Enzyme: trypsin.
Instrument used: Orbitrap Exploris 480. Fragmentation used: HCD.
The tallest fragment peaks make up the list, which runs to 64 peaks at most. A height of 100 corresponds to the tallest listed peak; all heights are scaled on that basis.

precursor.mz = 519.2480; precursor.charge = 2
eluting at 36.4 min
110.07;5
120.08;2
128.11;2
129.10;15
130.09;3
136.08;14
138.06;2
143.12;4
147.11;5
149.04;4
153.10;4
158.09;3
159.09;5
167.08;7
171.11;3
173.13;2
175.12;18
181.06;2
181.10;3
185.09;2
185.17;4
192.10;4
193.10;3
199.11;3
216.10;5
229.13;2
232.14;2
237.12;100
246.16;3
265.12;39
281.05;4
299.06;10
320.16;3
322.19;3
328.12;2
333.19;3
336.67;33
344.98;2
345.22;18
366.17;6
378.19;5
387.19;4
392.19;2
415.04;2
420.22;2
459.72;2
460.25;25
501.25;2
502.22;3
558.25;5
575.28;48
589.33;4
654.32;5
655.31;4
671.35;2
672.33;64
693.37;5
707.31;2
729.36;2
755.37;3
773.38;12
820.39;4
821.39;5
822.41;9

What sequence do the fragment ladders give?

The neutral mass of the precursor (m/z 519.2480, 2+) is 1036.481 Da.

Take water plus a proton (19.018) as the start and read the y series from the C-terminus:
y1 175.12: +156.10 = R
y2 246.16: +71.04 = A
y3 345.22: +99.06 = V
y4 460.25: +115.03 = D
y5 575.28: +115.03 = tentatively D
y6 672.33: +97.05 = P
y7 773.38: +101.05 = T
From the last y ion up to MH+: 264.11 = a gap that may be T + Y (this step gives no order)

b series, read from the N-terminus, beginning at a proton (1.007):
b2 265.12: +264.11 = a gap that may be T + Y (this step gives no order)
b3 366.17: +101.05 = T

Sequence with mass gaps: <gap 264.11>TP<gap 115.03>DVAR.

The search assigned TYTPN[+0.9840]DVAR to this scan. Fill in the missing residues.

264.11 Da is TY, whose residues add up to 264.111.
115.03 Da is N[+0.9840], whose residues add up to 115.027.
Its calculated mass is 1036.483 Da, and the precursor gives 1036.481.

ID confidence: secure, 99%
What each peak is: 136.08 immonium Y, 143.12 VA-CO internal, 158.09 y1-NH3, 171.11 VA internal, 175.12 y1, 181.10 TP-H2O internal, 199.11 TP internal, 229.13 y2-NH3, 237.12 a2, 246.16 y2, 265.12 b2, 328.12 PN[+0.9840]D internal, 336.67 y6²⁺, 345.22 y3, 366.17 b3, 378.19 y7-H2O²⁺, 387.19 y7²⁺, 459.72 y8-H2O²⁺, 460.25 y4, 558.25 y5-NH3, 575.28 y5, 654.32 y6-H2O, 655.31 y6-NH3, 672.33 y6, 755.37 y7-H2O, 773.38 y7